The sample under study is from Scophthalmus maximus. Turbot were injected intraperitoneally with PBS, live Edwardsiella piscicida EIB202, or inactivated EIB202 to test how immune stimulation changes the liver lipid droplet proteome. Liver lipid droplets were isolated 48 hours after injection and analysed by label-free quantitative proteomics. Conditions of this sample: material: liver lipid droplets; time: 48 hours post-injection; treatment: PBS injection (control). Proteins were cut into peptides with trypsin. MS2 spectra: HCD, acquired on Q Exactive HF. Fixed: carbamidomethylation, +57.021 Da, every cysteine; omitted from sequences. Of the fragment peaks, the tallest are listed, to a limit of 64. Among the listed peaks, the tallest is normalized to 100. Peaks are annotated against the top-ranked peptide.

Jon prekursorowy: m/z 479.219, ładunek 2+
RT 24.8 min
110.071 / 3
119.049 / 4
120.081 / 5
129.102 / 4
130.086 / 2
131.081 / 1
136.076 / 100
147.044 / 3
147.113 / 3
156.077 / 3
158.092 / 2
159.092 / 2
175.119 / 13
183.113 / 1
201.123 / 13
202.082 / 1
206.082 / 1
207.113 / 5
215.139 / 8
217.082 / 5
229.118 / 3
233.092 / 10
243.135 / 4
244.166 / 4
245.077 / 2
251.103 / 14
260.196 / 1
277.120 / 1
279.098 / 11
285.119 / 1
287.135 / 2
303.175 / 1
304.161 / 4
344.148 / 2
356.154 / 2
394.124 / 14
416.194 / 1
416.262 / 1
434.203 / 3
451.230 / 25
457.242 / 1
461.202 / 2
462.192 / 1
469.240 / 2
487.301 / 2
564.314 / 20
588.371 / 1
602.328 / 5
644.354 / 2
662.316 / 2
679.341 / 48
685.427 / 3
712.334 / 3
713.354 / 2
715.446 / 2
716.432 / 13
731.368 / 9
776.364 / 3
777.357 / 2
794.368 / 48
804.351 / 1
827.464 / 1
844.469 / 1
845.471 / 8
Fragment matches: 175.12: y1 +R; 304.16: y2 +E; 451.23: y3 +F; 564.31: y4 +I; 679.34: y5 +D; 794.37: y6 +D; 279.10: b2 +YD; 394.12: b3 +D; 158.09: y1-NH3; 287.14: y2-NH3; 434.20: y3-NH3; 662.32: y5-NH3; 776.36: y6-H2O; 251.10: a2; 201.12: internal-DI-CO; 229.12: internal-DI; 277.12: internal-FE; 120.08: imm F; 136.08: imm Y
Hits: {"YDDIFER": "99%"}
Chemical formula: C43H60N10O15 | Backbone bonds with an ion: 6 of 6 | Observed mass: 956.423 Da